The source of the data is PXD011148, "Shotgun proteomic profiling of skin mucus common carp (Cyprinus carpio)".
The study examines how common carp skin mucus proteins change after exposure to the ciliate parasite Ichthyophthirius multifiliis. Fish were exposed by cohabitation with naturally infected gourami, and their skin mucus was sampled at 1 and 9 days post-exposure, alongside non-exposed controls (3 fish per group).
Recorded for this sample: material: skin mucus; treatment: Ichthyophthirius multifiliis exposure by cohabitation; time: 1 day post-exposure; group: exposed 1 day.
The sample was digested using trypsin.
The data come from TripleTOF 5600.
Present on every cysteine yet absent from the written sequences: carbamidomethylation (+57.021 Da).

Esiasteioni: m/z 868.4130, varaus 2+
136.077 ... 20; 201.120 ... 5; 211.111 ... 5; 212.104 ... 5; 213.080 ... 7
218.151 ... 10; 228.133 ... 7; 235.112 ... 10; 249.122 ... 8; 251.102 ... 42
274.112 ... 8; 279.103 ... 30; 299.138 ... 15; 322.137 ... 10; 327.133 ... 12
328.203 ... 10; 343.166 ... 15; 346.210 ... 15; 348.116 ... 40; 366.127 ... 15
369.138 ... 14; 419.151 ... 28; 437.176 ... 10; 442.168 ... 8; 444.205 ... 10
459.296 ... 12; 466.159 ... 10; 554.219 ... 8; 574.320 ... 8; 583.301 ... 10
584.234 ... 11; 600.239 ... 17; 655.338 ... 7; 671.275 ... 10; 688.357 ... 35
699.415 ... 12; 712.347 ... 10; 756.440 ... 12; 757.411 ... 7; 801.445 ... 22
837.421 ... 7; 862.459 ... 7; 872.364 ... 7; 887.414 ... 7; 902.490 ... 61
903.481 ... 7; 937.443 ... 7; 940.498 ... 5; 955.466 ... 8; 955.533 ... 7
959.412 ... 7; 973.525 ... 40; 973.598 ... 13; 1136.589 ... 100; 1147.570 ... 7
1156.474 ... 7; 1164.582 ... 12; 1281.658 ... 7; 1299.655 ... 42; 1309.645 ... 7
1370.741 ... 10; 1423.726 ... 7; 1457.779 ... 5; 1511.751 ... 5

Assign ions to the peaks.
{"136.077": "immonium Y", "201.120": "y2-NH3", "218.151": "y2", "228.133": "internal IN", "251.102": "a2", "279.103": "b2", "299.138": "internal YY-CO", "322.137": "internal YSA", "327.133": "internal YY", "346.210": "y3", "348.116": "b3-H2O", "366.127": "b3", "419.151": "b4-H2O", "444.205": "internal TIND", "459.296": "y4", "574.320": "y5", "600.239": "b5", "688.357": "y6", "801.445": "y7", "902.490": "y8", "955.533": "y9-H2O", "973.525": "y9", "1136.589": "y10", "1281.658": "y11-H2O", "1299.655": "y11"}

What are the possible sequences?
1. DYSAYYATINDLQAK	0.99

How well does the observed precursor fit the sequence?
Computed m/z 868.4123, giving +0.8 ppm error.

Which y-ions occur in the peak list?
y2, y3, y4, y5, y6, y7, y8, y9, y10 and y11.